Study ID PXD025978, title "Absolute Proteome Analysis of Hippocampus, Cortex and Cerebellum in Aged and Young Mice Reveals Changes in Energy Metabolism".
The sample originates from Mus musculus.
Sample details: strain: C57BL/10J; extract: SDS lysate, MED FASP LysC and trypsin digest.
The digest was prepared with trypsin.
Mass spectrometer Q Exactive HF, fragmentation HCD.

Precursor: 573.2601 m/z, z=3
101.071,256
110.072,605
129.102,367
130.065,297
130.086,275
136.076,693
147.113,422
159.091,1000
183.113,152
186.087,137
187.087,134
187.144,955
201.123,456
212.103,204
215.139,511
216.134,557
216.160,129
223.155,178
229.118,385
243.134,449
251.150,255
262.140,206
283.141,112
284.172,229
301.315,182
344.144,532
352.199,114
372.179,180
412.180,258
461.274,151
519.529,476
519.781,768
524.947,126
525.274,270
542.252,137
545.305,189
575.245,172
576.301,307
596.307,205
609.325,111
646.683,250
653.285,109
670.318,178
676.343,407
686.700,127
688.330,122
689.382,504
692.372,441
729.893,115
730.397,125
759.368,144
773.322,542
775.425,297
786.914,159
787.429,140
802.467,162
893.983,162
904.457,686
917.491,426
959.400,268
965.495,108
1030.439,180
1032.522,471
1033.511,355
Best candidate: YPNAELAWCQEEHK (prob. 0.99)
Modified residues: none
Elemental formula: C76H108N20O24S
Precursor mass error: +1.1 ppm
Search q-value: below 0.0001
Protein match: 2-oxoglutarate dehydrogenase complex component E1 (Ogdh, Q60597)
Neutral mass: 1716.758 Da
Matched peaks:
- 101.071: imm Q
- 110.072: imm H
- 129.102: y1-H2O
- 130.086: y1-NH3
- 136.076: imm Y
- 147.113: y1
- 159.091: imm W
- 283.141: internal PNA
- 284.172: y2
- 412.180: internal PNAE
- 542.252: y4
- 575.245: b5
- 596.307: internal PNAELA
- 653.285: y5-NH3
- 670.318: y5
- 688.330: b6
- 759.368: b7
- 773.322: y6
- 959.400: y7
- 1030.439: y8
Further peaks fit a co-eluting peptide: LEEVMQELR, 2+, precursor 573.80. Ions: b2 243.134, b3 372.179, y4 545.305, y5 676.343, y7 904.457